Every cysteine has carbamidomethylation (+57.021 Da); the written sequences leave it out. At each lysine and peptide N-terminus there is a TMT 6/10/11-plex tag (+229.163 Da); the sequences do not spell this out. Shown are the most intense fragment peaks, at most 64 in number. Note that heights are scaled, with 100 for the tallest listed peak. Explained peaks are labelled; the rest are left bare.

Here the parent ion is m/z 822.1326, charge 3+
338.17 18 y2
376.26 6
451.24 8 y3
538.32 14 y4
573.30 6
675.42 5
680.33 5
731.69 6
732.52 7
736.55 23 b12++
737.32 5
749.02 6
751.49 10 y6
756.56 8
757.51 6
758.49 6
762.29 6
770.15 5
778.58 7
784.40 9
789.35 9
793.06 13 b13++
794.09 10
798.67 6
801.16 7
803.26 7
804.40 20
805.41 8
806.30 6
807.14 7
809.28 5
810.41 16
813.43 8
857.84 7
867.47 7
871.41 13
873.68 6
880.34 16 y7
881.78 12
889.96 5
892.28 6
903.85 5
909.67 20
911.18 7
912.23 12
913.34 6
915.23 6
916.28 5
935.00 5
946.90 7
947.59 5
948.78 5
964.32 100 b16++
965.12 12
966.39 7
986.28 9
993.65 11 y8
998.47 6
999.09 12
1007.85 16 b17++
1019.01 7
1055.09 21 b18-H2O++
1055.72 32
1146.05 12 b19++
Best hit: GIILTDSLTSQLIENVSIYR (prob. 0.90)
Chemical formula: C107[13C]4H187N26[15N]O35
Calculated mass: 2463.3787 Da
Share of listed intensity explained: 38%
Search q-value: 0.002
Order taken from the database: G1-L12, N15-V16

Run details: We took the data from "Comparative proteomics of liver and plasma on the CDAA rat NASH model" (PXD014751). Taxonomy: Rattus norvegicus. Experimental condition: strain: Han Wistar (RjHan:WI); time: 12 weeks on diet; diet: CDAA and CSAA animals mixed in one TMT plex. Digestion was done with trypsin. Spectra were acquired by CID fragmentation; the instrument was Orbitrap Fusion Lumos. Low-resolution MS/MS; allow 0.5 m/z on fragment masses.